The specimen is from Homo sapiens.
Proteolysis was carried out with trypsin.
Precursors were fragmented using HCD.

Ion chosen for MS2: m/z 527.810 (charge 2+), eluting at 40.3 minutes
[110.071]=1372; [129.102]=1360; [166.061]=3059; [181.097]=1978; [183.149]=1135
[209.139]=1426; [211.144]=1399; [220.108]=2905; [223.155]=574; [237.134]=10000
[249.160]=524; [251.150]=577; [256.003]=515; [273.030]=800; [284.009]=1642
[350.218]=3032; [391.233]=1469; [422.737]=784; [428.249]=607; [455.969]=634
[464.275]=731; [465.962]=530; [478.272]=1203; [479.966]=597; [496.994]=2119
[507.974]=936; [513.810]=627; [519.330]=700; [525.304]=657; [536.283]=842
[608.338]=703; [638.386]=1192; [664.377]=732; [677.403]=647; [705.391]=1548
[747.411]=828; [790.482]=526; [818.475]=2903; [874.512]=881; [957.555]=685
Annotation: 391.233: y3 +PFK, 519.330: y4 +K, 705.391: y6 +GE, 818.475: y7 +I, 478.272: y8++ +H, 237.134: b2 +VH, 350.218: b3 +I, 536.283: b5 +GE, 664.377: b6 +K, 129.102: y1-H2O, 209.139: a2, 223.155: internal HI-CO, 251.150: internal HI, 428.249: internal IGEK, 110.071: immonium H
First choice: VHIGEKPFK
Certainty: tentative
Other contenders: VHLGEKPFK [tentative]
I/L variants: identical fragment masses.